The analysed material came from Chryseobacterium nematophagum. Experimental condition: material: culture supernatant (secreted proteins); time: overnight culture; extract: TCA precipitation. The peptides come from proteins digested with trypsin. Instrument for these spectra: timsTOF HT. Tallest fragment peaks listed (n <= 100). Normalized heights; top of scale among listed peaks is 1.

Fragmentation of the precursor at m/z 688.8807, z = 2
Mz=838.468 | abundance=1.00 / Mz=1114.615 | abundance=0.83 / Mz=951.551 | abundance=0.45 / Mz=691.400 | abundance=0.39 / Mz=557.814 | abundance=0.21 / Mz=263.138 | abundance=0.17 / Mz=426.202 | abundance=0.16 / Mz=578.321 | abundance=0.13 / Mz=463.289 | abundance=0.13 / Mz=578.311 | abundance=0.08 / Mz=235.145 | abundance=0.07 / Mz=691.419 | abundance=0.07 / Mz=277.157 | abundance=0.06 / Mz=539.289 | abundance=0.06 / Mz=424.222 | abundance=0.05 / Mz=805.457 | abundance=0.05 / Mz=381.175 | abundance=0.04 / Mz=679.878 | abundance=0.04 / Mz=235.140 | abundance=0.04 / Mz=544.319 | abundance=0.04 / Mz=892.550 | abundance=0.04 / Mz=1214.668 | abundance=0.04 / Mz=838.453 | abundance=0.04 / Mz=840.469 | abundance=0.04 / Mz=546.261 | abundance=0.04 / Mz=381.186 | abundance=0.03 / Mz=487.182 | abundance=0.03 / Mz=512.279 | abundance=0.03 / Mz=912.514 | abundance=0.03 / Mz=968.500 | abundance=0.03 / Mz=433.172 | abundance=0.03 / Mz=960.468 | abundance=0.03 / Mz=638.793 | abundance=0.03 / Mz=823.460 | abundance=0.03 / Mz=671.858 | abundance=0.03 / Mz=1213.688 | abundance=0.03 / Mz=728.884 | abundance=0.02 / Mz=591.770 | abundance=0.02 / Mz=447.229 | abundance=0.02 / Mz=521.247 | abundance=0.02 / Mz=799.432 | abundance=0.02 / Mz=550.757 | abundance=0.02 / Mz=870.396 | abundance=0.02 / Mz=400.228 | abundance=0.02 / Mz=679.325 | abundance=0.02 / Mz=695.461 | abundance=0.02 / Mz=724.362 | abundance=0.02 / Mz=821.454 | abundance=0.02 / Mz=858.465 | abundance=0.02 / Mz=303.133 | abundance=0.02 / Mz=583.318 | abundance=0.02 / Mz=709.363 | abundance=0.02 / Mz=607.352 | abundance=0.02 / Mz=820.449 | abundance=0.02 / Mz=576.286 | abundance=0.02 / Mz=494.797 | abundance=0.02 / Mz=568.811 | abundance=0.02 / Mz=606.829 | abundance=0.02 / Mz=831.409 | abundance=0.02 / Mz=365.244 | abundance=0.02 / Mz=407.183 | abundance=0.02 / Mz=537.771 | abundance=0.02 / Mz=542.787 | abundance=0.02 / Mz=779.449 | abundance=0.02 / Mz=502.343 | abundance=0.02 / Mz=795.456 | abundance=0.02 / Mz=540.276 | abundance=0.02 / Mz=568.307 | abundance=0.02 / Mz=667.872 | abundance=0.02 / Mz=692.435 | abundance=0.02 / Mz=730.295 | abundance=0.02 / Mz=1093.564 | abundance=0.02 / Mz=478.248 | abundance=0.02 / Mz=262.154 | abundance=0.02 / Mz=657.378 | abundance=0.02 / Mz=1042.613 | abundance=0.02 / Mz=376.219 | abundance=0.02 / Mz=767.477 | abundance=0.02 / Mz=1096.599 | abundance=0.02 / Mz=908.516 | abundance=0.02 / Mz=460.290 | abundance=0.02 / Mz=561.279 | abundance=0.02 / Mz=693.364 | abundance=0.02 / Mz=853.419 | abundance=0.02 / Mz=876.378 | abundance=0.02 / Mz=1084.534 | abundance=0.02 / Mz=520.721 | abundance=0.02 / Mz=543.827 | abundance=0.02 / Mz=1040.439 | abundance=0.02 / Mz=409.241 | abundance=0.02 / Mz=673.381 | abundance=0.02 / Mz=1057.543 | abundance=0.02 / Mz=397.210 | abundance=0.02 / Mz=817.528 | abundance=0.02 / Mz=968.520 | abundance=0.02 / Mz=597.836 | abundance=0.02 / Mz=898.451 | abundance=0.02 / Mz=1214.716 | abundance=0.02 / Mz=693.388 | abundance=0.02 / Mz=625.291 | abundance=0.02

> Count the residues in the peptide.
It has 11 residues.

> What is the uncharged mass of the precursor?
That works out to 1375.747 Da: (m/z − 1.00728) × 2.

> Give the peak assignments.
463.289 (y4); 578.311 (y5); 691.400 (y6); 838.468 (y7); 951.551 (y8); 1114.615 (y9); 557.814 (y9²⁺); 1213.688 (y10); 607.352 (y10²⁺); 263.138 (b2); 426.202 (b3); 539.289 (b4); 799.432 (b6); 561.279 (y5-NH3); 673.381 (y6-H2O); 820.449 (y7-H2O); 821.454 (y7-NH3); 1096.599 (y9-H2O); 1084.534 (b9-H2O); 606.829 (b10-H2O²⁺); 235.145 (a2); 679.878 (parent-H2O²⁺); 277.157 (internal-YL); 424.222 (internal-YLF)

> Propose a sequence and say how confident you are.
YVYLFLDSTKK - 99%

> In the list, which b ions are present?
b2, b3, b4 and b6.

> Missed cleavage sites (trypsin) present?
missed=1; after K10.

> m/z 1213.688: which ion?
m/z 1213.688, ion y10, the last 10 residues (VYLFLDSTKK), charge 1+.